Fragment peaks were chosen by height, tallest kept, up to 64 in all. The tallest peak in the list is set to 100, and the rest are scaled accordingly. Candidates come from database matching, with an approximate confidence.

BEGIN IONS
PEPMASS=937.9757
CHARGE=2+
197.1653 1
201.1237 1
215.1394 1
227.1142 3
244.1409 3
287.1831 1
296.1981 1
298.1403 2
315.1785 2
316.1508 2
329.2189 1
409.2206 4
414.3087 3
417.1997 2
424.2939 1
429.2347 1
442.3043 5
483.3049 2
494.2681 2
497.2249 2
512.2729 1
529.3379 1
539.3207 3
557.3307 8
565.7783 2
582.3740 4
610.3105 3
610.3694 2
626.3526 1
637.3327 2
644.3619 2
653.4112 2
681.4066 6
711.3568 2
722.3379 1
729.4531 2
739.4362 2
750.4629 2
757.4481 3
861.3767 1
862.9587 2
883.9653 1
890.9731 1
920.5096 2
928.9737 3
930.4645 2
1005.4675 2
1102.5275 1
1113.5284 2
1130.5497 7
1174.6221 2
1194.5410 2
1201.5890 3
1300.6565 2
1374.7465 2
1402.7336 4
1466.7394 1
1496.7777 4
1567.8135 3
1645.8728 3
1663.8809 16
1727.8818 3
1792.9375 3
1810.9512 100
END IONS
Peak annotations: 409.2206: y_3 +SRF, 637.3327: y_5 +VE, 1194.5410: y_10, 244.1409: b_2 +SR, 315.1785: b_3 +A, 610.3694: b_6 +PVV, 681.4066: b_7 +A, 1466.7394: b_14, 1130.5497: y_10-CH4SO, 1201.5890: y_11-CH4SO, 1300.6565: y_12-CH4SO, 1496.7777: y_14-CH4SO, 1567.8135: y_15-CH4SO, 227.1142: b_2-NH3, 1174.6221: b_12-CH4SO, 1402.7336: b_14-CH4SO, 1645.8728: b_16-CH4SO, 287.1831: a_3, 582.3740: a_6, 653.4112: a_7, 928.9737: p-H2O++
Likeliest peptide: SRAPVVAPPM[Oxidation]SEVESRF
ID confidence: fairly high
PTMs: oxidation on M10; Formula: C81H131N23O26S; Error: +0.6 ppm; Share of listed intensity explained: 23%; Bond coverage: 6 of 16; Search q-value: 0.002; Organism: Caenorhabditis elegans; Precursor neutral mass: 1873.937 Da

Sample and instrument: Derived from Caenorhabditis elegans. Proteolysis: chymotrypsin.